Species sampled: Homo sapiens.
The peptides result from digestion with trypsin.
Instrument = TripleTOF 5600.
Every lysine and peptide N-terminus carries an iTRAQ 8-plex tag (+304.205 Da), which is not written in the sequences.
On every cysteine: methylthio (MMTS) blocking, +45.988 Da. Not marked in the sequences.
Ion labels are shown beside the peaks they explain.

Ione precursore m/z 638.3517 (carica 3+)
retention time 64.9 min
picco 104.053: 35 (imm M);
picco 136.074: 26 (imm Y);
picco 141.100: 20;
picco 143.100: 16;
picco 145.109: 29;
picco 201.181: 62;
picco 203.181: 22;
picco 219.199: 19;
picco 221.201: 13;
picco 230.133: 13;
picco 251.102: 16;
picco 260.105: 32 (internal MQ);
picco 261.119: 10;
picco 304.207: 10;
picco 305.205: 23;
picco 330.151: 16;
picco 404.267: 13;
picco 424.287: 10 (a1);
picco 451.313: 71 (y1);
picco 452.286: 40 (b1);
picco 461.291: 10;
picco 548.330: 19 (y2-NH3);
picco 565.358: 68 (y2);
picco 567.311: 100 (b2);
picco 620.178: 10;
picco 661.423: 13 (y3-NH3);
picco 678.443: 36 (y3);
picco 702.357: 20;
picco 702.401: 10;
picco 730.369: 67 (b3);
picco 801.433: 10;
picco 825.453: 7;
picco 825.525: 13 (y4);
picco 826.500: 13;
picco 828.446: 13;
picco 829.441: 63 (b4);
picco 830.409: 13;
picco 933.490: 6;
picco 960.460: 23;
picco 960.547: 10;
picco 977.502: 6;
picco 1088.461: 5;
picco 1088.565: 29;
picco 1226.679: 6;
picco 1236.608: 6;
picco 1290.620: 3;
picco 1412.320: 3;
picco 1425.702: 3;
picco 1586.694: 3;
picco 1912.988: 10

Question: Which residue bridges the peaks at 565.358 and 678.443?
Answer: The distance between the peaks is 113.085, which fits the residue mass of leucine or isoleucine (L/I), 113.084.

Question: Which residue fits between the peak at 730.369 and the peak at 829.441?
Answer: Peak-to-peak difference 99.072; matches valine (V), residue mass 99.068.

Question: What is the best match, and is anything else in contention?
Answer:
  FDYVMQFLNK [0.99]

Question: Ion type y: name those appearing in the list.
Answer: y1, y2, y3 and y4.

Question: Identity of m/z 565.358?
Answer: m/z 565.358 is y2: the last 2 residues (NK), charge 1+.

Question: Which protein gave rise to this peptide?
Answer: Glutaminase kidney isoform, mitochondrial (GLS, O94925), residues 355 to 364.

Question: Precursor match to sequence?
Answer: Referenced to the computed m/z of 638.3532, the error is -2.4 ppm.